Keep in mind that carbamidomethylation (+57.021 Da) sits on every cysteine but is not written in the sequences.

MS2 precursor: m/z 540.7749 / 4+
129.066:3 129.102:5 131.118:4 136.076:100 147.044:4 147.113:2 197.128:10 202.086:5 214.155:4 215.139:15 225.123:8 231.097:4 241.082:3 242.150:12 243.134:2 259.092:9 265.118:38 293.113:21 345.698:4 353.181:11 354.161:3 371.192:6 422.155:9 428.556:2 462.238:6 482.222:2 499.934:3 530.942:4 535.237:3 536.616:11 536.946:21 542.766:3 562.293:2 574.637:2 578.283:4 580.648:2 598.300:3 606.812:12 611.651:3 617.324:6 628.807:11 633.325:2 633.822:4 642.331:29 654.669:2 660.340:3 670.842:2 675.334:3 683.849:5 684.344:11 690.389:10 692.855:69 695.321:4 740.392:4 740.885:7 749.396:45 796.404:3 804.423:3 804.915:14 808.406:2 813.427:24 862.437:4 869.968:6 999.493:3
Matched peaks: 136.08: imm Y, 692.86: y13^2, 749.40: y14^2, 265.12: a2, 642.33: y12^2, 813.43: y15^2, 293.11: b2, 215.14: internal IT, 804.92: y15-NH3^2, 606.81: y11^2, 242.15: internal LQ, 684.34: y13-NH3^2, 353.18: internal ELQ-H2O, 197.13: internal IT-H2O, 690.39: y6, 422.16: b3, 259.09: internal EE, 225.12: internal EL-H2O, 740.89: y14-NH3^2, 869.97: y16^2, 462.24: y13^3, 371.19: internal ELQ, 683.85: y13-H2O^2, 129.10: y1-H2O, 214.16: internal LQ-CO, 862.44: y8, 740.39: y14-H2O^2, 231.10: internal EE-CO, 633.82: y12-NH3^2, 345.70: y6^2, 499.93: y14^3, 535.24: b4, 129.07: internal AG, 241.08: internal EE-H2O, 999.49: y9, 804.42: y15-H2O^2, 598.30: y11-NH3^2, 243.13: internal EL, 147.11: y1, 428.56: y12^3, 633.33: y12-H2O^2
Call: YEELQITAGRHGDSVRNSK - secure, 99%
Molecular formula: C90H146N30O32 | Matched intensity: 83% | Bond coverage: 11 of 18 | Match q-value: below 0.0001 | Protein match: Keratin, type II cytoskeletal 1 (KRT1, P04264) | Organism: Homo sapiens | Measured neutral mass: 2159.070 Da | Order not fixed by the main ion series: Y1-E2, G9-R10, G12-D13, S14-S18

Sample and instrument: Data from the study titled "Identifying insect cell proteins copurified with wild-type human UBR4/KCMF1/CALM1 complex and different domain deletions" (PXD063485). Derived from Trichoplusia ni. Recorded for this sample: strain: High Five cells; material: purified recombinant human UBR4/KCMF1/CALM1 complex with copurified insect proteins; extract: HisTrap affinity and size-exclusion purification. Cleaved with trypsin. The fragmentation method was HCD, and the measurements were made on Orbitrap Exploris 480.